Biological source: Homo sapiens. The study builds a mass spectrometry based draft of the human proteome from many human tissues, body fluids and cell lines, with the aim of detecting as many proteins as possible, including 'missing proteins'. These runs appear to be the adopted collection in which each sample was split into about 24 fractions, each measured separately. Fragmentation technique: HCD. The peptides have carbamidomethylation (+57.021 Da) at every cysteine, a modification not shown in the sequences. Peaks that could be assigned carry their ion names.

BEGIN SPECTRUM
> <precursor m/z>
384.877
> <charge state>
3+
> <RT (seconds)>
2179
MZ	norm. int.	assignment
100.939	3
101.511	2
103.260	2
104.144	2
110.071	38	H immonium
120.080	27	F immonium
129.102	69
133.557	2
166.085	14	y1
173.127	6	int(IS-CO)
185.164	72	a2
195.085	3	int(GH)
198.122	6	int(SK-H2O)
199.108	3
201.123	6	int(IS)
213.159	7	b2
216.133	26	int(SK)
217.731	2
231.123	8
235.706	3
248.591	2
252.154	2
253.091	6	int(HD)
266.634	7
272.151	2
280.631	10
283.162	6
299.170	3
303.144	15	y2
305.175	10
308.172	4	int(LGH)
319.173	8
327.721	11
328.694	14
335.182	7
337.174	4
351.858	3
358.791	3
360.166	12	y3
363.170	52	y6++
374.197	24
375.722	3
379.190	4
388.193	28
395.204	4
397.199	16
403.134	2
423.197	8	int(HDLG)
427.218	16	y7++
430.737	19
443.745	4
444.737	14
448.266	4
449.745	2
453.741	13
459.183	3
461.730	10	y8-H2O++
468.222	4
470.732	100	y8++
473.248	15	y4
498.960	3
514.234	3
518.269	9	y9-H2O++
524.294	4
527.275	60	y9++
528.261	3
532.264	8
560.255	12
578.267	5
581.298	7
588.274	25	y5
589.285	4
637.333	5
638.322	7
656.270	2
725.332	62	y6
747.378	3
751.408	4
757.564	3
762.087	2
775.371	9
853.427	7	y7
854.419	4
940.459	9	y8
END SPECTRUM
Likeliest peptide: VISKHDLGHF, probability 0.99
Theoretical neutral mass: 1151.6087 Da
Matched intensity: 59%
Cleavages seen: 9 of 9
Organism: Homo sapiens
Neutral mass: 1151.609 Da